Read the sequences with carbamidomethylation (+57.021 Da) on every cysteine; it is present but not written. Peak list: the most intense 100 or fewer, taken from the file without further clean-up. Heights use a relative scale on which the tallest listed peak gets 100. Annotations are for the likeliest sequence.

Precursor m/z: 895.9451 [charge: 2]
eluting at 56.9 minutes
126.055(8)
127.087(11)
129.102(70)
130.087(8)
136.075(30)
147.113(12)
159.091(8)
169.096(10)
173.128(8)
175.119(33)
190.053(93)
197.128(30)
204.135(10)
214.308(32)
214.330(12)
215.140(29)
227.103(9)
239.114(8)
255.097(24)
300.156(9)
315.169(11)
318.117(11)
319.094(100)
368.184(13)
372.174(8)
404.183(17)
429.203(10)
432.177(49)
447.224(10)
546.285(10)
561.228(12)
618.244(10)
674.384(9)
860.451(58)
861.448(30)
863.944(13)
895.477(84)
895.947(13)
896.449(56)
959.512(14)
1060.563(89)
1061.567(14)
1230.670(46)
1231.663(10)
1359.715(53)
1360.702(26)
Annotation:
129.10: y1-H2O+
130.09: y1-NH3+
147.11: y1+
190.05: b1+
197.13: internal-IT-H2O
204.14: y2+
215.14: internal-IT
255.10: b2-CH4SO+
300.16: internal-IEG
315.17: y3-H2O+
319.09: b2+
368.18: b3-CH4SO+
372.17: internal-EIE
404.18: a3+
429.20: y4-H2O+
432.18: b3+
447.22: y4+
546.29: y5+
561.23: b4+
618.24: b5+
674.38: y6+
860.45: y8+
861.45: y8+ iso1
863.94: precursor-CH4SO++
895.95: precursor++
959.51: y9+
1060.56: y10+
1061.57: y10+ iso1
1230.67: y12+
1231.66: y12+ iso1
1359.72: y13+
Candidates:
* [+42.0106]-M[+15.9949]EIEGITVGEKVNEGK | almost certain
Formula: C75H127N19O29S | Monoisotopic mass: 1789.8768 Da | Precursor mass error: -0.6 ppm | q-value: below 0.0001 | Protein's organism: Dreissena polymorpha | Measured neutral mass: 1789.876 Da | Stretches of unproven order: G9-E10, N13-E14

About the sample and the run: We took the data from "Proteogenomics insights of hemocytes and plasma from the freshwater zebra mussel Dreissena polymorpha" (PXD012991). The sample derives from Dreissena polymorpha. Enzyme used for proteolysis: trypsin. Acquired on Q Exactive.